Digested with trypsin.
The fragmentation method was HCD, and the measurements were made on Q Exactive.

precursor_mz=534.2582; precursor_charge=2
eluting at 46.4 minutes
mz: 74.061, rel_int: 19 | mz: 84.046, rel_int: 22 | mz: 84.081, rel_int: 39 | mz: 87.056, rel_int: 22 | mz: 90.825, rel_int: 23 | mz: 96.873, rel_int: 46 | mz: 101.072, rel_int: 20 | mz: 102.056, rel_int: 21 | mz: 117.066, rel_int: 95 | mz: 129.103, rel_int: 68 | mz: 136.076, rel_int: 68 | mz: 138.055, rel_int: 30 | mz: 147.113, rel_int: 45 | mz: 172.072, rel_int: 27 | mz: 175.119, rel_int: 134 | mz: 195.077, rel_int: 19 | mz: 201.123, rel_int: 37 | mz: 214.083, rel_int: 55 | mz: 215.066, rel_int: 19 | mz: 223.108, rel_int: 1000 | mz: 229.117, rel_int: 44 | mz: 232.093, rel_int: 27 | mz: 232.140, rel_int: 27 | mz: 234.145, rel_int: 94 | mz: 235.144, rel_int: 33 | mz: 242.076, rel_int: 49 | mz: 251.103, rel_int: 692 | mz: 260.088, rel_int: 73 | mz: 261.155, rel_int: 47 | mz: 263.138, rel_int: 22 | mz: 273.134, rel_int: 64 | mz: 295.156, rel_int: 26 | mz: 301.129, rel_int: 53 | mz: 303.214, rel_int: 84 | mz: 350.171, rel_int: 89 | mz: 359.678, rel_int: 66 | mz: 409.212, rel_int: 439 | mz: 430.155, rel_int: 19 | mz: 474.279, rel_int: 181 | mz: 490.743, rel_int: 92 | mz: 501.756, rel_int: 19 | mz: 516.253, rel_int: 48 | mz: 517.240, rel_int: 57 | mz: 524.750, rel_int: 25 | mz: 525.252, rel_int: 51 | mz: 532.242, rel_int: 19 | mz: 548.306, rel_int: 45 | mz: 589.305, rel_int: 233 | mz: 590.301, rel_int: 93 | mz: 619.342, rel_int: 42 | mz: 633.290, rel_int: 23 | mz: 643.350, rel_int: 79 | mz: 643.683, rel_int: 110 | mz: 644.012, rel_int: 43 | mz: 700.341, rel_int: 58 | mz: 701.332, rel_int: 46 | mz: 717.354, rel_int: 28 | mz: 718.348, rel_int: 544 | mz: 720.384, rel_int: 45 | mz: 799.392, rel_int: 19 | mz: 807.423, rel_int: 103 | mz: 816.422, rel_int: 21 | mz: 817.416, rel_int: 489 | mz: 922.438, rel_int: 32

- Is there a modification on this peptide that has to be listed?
  Affirmative: deamidation on Q4.

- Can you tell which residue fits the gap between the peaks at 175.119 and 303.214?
  The gap comes to 128.095. The residue that fits is lysine (K), residue mass 128.095.

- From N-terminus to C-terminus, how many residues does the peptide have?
  9 amino acid residues.

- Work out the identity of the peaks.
  175.119: y1
303.214: y2
474.279: y4
589.305: y5
295.156: y5²⁺
718.348: y6
359.678: y6²⁺
817.416: y7
409.212: y7²⁺
490.743: y8²⁺
251.103: b2
350.171: b3
700.341: y6-H2O
223.108: a2
525.252: prec-H2O²⁺
172.072: internal-GN
201.123: internal-VQ(+0.98)-CO
229.117: internal-VQ(+0.98)
235.144: internal-YV-CO
263.138: internal-YV
84.081: K-NH3 immonium
87.056: N immonium
136.076: Y immonium

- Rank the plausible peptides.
  SYVQ(+0.98)DGNKR
Estimated confidence: 99%
Next best: n/a

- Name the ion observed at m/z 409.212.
  The ion y7²⁺ gives the peak at m/z 409.212; it corresponds to the last 7 residues (VQDGNKR), charge 2+.

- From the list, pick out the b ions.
  b2 and b3.

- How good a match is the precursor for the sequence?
  Calc. m/z 534.2594, error -2.3 ppm.

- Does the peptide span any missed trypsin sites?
  1 in total, after K8.